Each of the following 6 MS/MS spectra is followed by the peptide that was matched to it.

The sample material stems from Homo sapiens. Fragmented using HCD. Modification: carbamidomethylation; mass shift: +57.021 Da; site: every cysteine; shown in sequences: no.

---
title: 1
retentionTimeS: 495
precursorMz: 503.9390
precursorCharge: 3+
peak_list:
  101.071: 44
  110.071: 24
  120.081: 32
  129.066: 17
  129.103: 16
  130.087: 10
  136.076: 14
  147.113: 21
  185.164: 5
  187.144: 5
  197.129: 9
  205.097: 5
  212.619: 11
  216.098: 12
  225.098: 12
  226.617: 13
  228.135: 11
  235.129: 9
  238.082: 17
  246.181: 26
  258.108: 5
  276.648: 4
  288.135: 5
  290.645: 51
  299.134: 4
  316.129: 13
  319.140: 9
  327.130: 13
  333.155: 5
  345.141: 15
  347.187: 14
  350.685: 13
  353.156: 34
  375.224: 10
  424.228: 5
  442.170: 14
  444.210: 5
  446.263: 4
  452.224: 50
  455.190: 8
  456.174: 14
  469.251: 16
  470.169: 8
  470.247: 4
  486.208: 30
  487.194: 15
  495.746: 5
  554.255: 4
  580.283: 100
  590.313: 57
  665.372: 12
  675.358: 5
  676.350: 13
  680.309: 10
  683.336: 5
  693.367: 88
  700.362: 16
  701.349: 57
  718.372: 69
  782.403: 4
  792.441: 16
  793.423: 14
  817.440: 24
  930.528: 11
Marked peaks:
y1: 147.113
y2: 246.181
y3: 375.224
y4: 446.263
y6: 590.313
y7: 718.372
y8: 817.440
y9: 930.528
b2: 225.098
b3: 353.156
b4: 452.224
b4(2+): 226.617
b5: 580.283
b5(2+): 290.645
b6: 693.367
b6(2+): 347.187
b7: 792.441
y1-18: 129.103
y1-17: 130.087
y7-18: 700.362
y7-17: 701.349
y7-18(2+): 350.685
b6-18: 675.358
a4: 424.228
a6: 665.372
int(GA): 129.066
int(SQ): 216.098
int(QV): 228.135
int(GAE): 258.108
int(SGAE): 345.141
Q immonium: 101.071
H immonium: 110.071
Top candidate: HSQVQLVQSGAEVK, 0.99
Monoisotopic mass: 1508.7947 Da | Precursor mass error: +0.3 ppm | Order not fixed by the main ion series: H1-S2, S9-G10

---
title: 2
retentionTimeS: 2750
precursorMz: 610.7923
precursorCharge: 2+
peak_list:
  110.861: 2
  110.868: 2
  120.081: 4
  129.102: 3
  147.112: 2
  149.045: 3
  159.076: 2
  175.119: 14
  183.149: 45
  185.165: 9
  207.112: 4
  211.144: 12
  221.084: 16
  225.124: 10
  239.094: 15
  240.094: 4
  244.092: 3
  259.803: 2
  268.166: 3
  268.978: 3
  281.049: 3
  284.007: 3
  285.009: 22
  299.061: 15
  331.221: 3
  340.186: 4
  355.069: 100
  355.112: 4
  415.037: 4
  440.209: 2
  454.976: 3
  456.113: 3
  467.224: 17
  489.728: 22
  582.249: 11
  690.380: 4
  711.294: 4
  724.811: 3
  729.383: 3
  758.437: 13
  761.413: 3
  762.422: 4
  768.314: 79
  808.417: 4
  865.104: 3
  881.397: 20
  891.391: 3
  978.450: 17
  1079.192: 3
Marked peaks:
y1: 175.119
y3: 467.224
y4: 582.249
y5: 711.294
y6: 768.314
y7: 881.397
y8: 978.450
y8(2+): 489.728
b3: 340.186
b2-18: 225.124
int(PLG): 268.166
Top candidate: [Acetyl]-SLPLGEDYER, 0.99
Monoisotopic mass: 1219.5721 Da | Precursor mass error: -1.7 ppm | Order not fixed by the main ion series: S1-L2, Y8-E9

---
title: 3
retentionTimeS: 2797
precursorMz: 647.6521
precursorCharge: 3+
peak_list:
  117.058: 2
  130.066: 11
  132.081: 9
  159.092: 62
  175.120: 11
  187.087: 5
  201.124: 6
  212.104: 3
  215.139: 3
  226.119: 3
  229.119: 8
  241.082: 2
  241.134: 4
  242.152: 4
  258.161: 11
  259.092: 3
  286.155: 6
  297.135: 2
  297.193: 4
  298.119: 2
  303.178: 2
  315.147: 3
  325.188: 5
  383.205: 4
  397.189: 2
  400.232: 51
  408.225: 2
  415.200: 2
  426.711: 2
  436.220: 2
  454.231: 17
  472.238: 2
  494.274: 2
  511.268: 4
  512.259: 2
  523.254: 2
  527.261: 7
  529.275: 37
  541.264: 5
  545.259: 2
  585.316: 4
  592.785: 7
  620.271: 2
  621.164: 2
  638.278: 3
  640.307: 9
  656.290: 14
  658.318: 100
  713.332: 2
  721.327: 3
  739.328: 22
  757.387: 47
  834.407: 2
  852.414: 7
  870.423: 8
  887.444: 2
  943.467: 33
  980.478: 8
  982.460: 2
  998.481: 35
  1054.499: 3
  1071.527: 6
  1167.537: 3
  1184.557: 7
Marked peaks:
y1: 175.120
y2: 303.178
y3: 400.232
y4: 529.275
y5: 658.318
y6: 757.387
y7: 943.467
y7(2+): 472.238
y8: 1071.527
b3: 212.104
b4: 325.188
b5: 454.231
b6: 541.264
b7: 656.290
b9: 870.423
b10: 998.481
b11: 1184.557
y2-17: 286.155
y3-17: 383.205
y4-18: 511.268
y5-18: 640.307
y8-17: 1054.499
y8-18(2+): 527.261
b5-18: 436.220
b6-18: 523.254
b7-18: 638.278
b8-18: 739.328
b9-18: 852.414
b10-18: 980.478
b11-17: 1167.537
a4: 297.193
int(VE-28): 201.124
int(TL): 215.139
int(PQ): 226.119
int(VE): 229.119
int(EE-18): 241.082
int(LQ): 242.152
int(EE): 259.092
int(QW): 315.147
int(WVE-18): 397.189
int(WVE): 415.200
W immonium: 159.092
Top candidate: PGGLESDTLQWVEEPQR, 0.99
Monoisotopic mass: 1939.9276 Da | Precursor mass error: +3.6 ppm | Order not fixed by the main ion series: P1-G3, T8-L9

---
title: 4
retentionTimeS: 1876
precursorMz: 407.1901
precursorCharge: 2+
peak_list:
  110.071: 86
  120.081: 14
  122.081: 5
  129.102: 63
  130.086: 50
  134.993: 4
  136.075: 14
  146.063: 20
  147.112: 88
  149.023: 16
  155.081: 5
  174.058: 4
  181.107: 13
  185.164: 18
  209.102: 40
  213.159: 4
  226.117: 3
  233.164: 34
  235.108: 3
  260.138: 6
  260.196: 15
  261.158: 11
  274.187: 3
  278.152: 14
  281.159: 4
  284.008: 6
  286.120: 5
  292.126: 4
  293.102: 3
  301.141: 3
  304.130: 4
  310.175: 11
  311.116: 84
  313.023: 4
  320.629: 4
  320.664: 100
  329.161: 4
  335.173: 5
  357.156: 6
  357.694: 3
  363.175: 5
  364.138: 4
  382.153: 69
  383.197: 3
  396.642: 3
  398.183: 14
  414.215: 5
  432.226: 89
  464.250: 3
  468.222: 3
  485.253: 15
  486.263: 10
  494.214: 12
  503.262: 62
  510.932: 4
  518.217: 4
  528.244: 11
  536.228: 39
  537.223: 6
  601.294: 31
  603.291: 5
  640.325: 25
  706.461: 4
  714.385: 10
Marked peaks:
y1: 147.112
y2: 278.152
y3: 335.173
y4: 432.226
y5: 503.262
y6: 640.325
y6(2+): 320.664
b1: 174.058
b2: 311.116
b3: 382.153
b5: 536.228
y1-18: 129.102
y1-17: 130.086
y4-18: 414.215
b2-18: 293.102
b3-18: 364.138
b5-18: 518.217
a1: 146.063
precursor-18(2+): 398.183
int(PG): 155.081
int(HA-28): 181.107
int(HA): 209.102
int(APG): 226.117
int(PGM): 286.120
int(APGM): 357.156
int(HAPG): 363.175
H immonium: 110.071
Top candidate: [Acetyl]-MHAPGMK, 0.99
Monoisotopic mass: 812.3673 Da | Precursor mass error: -2.0 ppm | Order not fixed by the main ion series: none

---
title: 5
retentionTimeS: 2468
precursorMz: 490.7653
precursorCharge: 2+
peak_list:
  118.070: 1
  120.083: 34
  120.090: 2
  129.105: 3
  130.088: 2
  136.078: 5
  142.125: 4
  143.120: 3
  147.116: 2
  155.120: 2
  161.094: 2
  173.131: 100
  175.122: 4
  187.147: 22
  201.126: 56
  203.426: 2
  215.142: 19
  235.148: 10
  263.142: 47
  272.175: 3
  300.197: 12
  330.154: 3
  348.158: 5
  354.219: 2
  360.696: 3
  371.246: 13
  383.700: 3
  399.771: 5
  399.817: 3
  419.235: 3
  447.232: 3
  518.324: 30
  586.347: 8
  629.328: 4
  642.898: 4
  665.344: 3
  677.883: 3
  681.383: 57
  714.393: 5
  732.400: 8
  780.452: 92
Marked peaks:
y1: 175.122
y2: 272.175
y3: 371.246
y5: 681.383
y6: 780.452
y3-17: 354.219
F immonium: 120.083
Y immonium: 136.078
Top candidate: [Acetyl]-SAVYFVPR, 0.99
Monoisotopic mass: 979.5127 Da | Precursor mass error: +3.4 ppm | Order not fixed by the main ion series: S1-A2, Y4-F5

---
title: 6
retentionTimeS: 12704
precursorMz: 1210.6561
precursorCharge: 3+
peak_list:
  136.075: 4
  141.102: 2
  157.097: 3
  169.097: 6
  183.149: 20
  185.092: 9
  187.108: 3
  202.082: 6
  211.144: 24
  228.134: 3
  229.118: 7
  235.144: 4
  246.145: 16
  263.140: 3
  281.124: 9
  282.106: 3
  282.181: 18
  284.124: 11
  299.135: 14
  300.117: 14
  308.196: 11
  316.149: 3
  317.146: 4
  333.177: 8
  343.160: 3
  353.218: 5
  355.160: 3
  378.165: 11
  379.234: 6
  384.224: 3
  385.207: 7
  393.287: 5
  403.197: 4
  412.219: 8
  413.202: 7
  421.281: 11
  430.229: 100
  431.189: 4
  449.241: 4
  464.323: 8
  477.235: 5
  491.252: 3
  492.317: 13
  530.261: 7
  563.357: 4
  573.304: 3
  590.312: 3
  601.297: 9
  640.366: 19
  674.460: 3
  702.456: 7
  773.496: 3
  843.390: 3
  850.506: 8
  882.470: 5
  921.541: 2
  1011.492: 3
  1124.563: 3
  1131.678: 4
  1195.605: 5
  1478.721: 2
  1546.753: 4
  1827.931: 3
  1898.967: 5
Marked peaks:
y2: 246.145
y3: 333.177
y4: 430.229
y6: 640.366
y8: 850.506
y9: 921.541
y11: 1131.678
b2: 263.140
b3: 378.165
b4: 477.235
b5: 590.312
b14: 1546.753
b17: 1827.931
b18: 1898.967
y2-18: 228.134
y2-17: 229.118
y3-17: 316.149
y4-18: 412.219
y4-17: 413.202
a2: 235.144
a4: 449.241
int(PA-28): 141.102
int(PS-28): 157.097
int(PA): 169.097
int(PL-28): 183.149
int(PS): 185.092
int(SN): 202.082
int(PL): 211.144
int(NPS-18): 281.124
int(PAL): 282.181
int(PAD): 284.124
int(NPS): 299.135
int(PLP): 308.196
int(PSGT): 343.160
int(PALA): 353.218
int(APAD): 355.160
int(PLAP): 379.234
int(PLPI): 421.281
int(PLAPL): 492.317
int(PADFV): 530.261
int(PADFVA): 601.297
Y immonium: 136.075
Top candidate: YVDVLNPSGTQRSEPALAPADFVAPLAPLPIPSNL, 0.90
Monoisotopic mass: 3628.9141 Da | Precursor mass error: +8.9 ppm | Order not fixed by the main ion series: Y1-V2, N6-E14, P15-L17, P19-A24, P25-L26, P28-L29, P30-I31, N34-L35